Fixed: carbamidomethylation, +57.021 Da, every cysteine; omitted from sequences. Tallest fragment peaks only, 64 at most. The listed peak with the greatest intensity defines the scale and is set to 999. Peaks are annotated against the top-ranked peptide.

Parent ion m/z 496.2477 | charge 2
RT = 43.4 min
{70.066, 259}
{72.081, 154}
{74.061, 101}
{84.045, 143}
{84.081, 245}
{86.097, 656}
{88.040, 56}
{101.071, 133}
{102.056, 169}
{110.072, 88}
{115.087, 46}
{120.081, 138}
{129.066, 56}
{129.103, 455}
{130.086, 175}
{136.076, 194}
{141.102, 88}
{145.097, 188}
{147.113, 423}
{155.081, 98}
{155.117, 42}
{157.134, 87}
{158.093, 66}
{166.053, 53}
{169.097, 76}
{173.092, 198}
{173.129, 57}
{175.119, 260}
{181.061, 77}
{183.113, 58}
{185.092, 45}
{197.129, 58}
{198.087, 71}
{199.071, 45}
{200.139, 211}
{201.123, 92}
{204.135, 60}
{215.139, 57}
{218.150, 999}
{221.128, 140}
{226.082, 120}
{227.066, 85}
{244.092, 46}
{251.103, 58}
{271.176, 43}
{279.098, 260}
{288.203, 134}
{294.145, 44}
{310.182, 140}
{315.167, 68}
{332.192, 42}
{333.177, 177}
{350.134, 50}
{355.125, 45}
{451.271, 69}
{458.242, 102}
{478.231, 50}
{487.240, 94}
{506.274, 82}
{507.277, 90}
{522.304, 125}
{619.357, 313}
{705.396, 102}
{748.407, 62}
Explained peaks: y1 +R 175.119; y2 +L 288.203; y3 +Y 451.271; y4 +A 522.304; y5 +P 619.357; y5++ 310.182; y6 +E 748.407; b2 +QD 244.092; y1-NH3 158.093; y2-NH3 271.176; b2-H2O 226.082; b2-NH3 227.066; b3-H2O 355.125; a1 101.071; prec-H2O++ 487.240; imm. P 70.066; imm. E-H2O 84.045; imm. L/I 86.097; imm. D 88.040; imm. E 102.056; imm. Y 136.076
Suggested sequence: QDEPAYLR, 0.99
PTMs: none
Matched intensity: 36%
Bond coverage: 6 of 7
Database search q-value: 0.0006
Precursor neutral mass: 990.481 Da
Residues whose order the peaks leave open: Q1-D2

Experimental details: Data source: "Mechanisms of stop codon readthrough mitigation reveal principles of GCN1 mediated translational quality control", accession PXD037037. Species listed for the study: Caenorhabditis elegans and Homo sapiens. The peptides result from digestion with trypsin. MS instrument: Q Exactive HF | fragmentation: HCD.